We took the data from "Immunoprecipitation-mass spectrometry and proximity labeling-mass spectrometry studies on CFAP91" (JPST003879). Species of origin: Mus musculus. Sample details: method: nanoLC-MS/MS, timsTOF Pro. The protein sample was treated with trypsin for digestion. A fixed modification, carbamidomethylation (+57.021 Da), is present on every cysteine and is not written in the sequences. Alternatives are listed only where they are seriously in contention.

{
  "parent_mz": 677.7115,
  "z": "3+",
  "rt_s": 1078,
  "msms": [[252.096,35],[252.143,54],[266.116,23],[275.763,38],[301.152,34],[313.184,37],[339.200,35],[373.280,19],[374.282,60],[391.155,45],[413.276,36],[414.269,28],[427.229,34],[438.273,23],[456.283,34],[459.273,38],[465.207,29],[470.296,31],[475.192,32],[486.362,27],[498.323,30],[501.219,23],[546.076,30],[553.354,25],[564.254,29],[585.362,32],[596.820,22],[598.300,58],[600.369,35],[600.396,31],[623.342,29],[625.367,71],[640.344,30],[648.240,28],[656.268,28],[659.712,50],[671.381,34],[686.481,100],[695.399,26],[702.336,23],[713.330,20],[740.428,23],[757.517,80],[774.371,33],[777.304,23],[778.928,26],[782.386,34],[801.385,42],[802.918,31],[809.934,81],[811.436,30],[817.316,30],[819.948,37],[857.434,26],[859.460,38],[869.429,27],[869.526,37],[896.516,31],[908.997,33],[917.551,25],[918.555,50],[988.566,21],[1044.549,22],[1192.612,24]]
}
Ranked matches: {"ITVVGVGNVGM(ox)ACAISILLK": "99%"}
Formula: C89H159N23O26S2
Precursor mass error: -7.0 ppm
Matched intensity: 28%
Bonds covered: 12 of 19
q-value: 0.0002
Protein match: L-lactate dehydrogenase C chain (Ldhc, P00342)
Residues: 23-42
Protein's organism: Mus musculus
Precursor neutral mass: 2030.113 Da
Peak assignments: 686.481 y6, 809.934 y16++, 757.517 y7, 859.460 y17++, 459.273 y8++, 313.184 int. VGVG, 413.276 b4, 908.997 y18++, 470.296 b5, 896.516 b10, 486.362 y4, 917.551 y8, 740.428 b8, 596.820 y11++, 373.280 y3